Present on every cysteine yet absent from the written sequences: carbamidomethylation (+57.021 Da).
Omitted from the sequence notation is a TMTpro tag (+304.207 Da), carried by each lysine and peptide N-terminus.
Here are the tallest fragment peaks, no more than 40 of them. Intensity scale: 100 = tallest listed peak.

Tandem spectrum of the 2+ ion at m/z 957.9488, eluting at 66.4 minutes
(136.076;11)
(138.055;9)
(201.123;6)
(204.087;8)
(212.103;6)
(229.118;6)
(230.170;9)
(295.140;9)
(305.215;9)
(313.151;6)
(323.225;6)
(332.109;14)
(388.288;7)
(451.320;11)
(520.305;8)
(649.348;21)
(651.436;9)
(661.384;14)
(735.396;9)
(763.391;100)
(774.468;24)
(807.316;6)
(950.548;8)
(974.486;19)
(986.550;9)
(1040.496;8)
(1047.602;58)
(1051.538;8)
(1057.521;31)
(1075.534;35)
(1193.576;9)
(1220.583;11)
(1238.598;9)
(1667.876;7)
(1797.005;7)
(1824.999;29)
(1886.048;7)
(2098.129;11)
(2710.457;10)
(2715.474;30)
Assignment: SQENPNTYSEDLDV (fairly high)
Modified residues: only the fixed ones
Formula: C74[13C]7H124N18[15N]2O33
Calculated monoisotopic mass: 1913.8815 Da
Precursor error: +0.8 ppm
Intensity explained: 51%
Bonds covered: 6 of 13
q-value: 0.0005
Protein match: Proenkephalin-B (Pdyn, P06300)
Position in protein: 235-248
Measured neutral mass: 1913.883 Da
Residues the ladder does not order: S1-Q2, P5-N6, S9-V14
Assignments: [(136.076, "imm(Y)"), (201.123, "internal DL-28"), (212.103, "internal NP"), (229.118, "internal DL"), (295.140, "internal PNT-18"), (305.215, "whole tag"), (313.151, "internal PNT"), (332.109, "internal SED"), (520.305, "b2"), (649.348, "b3"), (735.396, "a4"), (763.391, "b4"), (974.486, "b6"), (1057.521, "b7-18"), (1075.534, "b7"), (1220.583, "b8-18"), (1238.598, "b8")]

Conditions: The sample originates from Rattus norvegicus. Experimental condition: material: hippocampus; time: young adult (8 weeks old at start); tmt mix: ethanol gavage and water gavage rats; fraction: 23. Digested with trypsin. The instrument used was Q Exactive HF.